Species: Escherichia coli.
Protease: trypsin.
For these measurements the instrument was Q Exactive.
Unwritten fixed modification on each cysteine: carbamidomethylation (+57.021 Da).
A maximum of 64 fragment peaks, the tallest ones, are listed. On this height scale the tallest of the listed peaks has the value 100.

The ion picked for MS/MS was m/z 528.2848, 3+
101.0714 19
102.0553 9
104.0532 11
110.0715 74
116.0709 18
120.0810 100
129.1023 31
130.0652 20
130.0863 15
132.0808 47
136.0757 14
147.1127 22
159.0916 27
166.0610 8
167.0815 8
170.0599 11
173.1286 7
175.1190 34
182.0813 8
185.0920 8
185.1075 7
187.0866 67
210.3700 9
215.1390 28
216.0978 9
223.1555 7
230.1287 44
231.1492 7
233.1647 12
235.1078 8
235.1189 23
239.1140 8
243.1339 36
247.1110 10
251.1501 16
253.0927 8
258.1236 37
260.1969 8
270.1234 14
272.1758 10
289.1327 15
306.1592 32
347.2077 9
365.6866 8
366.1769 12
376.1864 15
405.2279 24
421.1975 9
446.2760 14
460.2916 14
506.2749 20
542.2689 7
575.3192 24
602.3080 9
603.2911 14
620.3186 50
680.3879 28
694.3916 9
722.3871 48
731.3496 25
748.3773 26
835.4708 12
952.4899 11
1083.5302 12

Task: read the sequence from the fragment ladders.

The uncharged mass of the precursor at m/z 528.2848 (3+) is 1581.833 Da.

The y-ion series, read from the C-terminus, with a start of 19.018 (water plus a proton):
y1 175.1190: +156.1012 = R
y2 306.1592: +131.0402 = M
y3 405.2279: +99.0687 = V
y4 506.2749: +101.0470 = T
y5 620.3186: +114.0437 = N
y6 748.3773: +128.0587 = Q
Delta (MH+ - last y): 834.46 = a gap, left open

b ladder, read from the N-terminal end, beginning with a proton (1.007):
b? 347.2077: +346.2004 = a gap, left open
b? 460.2916: +113.0839 = L/I
b? 575.3192: +115.0276 = D
b? 722.3871: +147.0679 = F
b? 835.4708: +113.0837 = L/I

These steps get as far as (346.2004 Da)LDFLQNTVMR, leaving the gaps open. Each L may be isoleucine.

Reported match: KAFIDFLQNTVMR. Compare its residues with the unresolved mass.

- KAF: calculated 346.200, observed 346.2004
Total: 1581.834 Da calculated, 1581.833 Da from the precursor.

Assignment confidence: 99%
Labelled peaks: imm(F) = 120.0810 | y5 = 620.3186 | b6 = 722.3871 | y1 = 175.1190 | y2 = 306.1592 | y6 = 748.3773 | y6-17 = 731.3496 | b5 = 575.3192 | y3 = 405.2279 | y4 = 506.2749 | imm(Q) = 101.0714 | y2-17 = 289.1327 | FID internal = 376.1864 | y5-17 = 603.2911 | b4 = 460.2916 | b7 = 835.4708 | y6-17^2 = 366.1769 | imm(M) = 104.0532 | b3 = 347.2077 | y5-18 = 602.3080 | a6 = 694.3916 | y6-18^2 = 365.6866